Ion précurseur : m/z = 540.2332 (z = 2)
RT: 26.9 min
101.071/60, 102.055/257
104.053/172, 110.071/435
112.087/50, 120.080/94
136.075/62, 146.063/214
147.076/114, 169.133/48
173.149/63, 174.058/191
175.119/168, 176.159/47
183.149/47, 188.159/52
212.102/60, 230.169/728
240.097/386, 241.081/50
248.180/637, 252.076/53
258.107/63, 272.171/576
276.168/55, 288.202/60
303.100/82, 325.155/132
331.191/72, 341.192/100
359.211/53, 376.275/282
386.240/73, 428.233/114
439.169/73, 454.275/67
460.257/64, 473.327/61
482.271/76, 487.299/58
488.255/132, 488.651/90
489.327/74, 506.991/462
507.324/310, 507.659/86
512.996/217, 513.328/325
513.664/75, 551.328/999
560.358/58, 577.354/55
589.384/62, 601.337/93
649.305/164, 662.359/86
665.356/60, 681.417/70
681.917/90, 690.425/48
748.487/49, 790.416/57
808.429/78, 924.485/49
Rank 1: (+42.01)-MEQPLS(+79.97)PR
Probability correct: 0.99
Modifications: acetylation on the N-terminus and phosphorylation on S6; Monoisotopic mass: 1078.4518 Da; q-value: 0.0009; Source protein: Queuosine 5'-phosphate N-glycosylase/hydrolase (qng1, A4FUL9); Protein positions: 1-8; Species: Danio rerio
Annotation: 101.071 -> Imm-Q; 102.055 -> Imm-E; 104.053 -> Imm-M; 112.087 -> Imm-R-NH3; 146.063 -> a1; 174.058 -> b1; 175.119 -> y1; 272.171 -> y2; 276.168 -> y5-H3PO4++; 303.100 -> b2; 325.155 -> y5++; 341.192 -> y3-H3PO4; 439.169 -> y3; 454.275 -> y4-H3PO4; 551.328 -> y5-H3PO4; 649.305 -> y5; 808.429 -> y7-H3PO4

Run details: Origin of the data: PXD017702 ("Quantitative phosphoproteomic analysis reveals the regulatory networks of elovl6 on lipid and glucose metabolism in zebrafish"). Sample from Danio rerio. Conditions of this sample: material: liver; extract: IMAC phosphopeptide enrichment; tmt mix: wild type and elovl6 knockout livers. The protease used was trypsin. The fragmentation method was HCD, and the measurements were made on Q Exactive Plus.